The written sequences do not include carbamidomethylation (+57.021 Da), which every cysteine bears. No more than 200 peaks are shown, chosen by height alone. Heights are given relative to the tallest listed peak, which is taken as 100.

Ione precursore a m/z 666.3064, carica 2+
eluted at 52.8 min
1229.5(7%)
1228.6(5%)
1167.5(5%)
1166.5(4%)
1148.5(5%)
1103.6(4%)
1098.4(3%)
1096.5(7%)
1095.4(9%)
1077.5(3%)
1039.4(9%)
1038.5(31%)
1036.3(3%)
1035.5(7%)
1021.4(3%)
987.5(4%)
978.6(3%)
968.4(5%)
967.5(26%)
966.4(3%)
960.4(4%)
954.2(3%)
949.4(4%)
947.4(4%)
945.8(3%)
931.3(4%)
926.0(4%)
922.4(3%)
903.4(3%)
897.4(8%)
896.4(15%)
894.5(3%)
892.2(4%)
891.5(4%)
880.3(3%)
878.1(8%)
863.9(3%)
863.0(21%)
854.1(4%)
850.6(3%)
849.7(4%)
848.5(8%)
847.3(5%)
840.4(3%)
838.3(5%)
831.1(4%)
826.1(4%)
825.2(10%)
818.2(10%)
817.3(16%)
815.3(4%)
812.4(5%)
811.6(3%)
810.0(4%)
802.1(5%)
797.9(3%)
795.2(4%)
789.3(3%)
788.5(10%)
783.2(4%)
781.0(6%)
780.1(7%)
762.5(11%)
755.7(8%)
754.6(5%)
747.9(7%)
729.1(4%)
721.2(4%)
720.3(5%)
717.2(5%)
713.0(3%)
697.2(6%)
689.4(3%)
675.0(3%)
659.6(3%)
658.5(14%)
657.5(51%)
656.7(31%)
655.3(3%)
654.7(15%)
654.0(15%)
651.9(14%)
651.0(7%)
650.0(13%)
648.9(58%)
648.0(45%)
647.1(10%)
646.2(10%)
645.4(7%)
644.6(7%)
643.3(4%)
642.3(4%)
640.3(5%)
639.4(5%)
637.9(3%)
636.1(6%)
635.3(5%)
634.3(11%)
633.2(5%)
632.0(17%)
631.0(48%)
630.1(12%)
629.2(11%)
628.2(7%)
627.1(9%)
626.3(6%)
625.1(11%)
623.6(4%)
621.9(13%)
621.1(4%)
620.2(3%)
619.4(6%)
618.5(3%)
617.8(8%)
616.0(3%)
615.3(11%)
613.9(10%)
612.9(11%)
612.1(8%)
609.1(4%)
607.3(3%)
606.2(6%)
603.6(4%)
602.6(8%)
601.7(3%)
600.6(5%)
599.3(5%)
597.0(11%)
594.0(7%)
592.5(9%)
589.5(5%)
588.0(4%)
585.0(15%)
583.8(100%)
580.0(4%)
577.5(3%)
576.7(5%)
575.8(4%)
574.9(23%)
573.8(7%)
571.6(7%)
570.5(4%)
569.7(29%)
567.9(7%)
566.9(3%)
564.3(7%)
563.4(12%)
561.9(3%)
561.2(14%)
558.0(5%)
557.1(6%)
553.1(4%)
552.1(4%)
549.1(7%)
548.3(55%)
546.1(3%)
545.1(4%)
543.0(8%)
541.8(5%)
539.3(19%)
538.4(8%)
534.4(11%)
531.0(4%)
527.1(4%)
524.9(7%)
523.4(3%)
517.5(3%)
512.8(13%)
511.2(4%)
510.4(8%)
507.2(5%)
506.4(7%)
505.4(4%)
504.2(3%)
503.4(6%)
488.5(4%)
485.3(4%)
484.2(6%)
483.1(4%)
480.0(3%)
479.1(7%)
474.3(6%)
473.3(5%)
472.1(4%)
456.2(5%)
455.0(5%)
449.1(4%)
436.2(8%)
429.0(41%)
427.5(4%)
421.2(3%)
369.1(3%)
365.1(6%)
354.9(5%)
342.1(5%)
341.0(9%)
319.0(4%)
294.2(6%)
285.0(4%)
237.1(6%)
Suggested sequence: EHLGEMGAAAAGAF - secure, 99%
Modified residues: none; Elemental formula: C57H86N16O19S; Matched intensity: 20%; Bond coverage: 5 of 13; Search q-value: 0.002; Termini: one end was not made by the enzyme; Order not shown by the fragments: E1-A9
Peak labels: y3 = 294.2, y5 = 436.2, b9 = 896.4, b10 = 967.5, b11 = 1038.5, b12 = 1095.4, b13 = 1166.5, b13++ = 583.8, b5-H2O or b12++ = 548.3, precursor-H2O++ = 657.5, b9 isotope = 897.4, b10 isotope = 968.4, b11 isotope = 1039.4, b12 isotope = 1096.5

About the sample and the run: For digestion, trypsin was used. Precursor fragmentation: CID. Fragment tolerance: 0.5 m/z.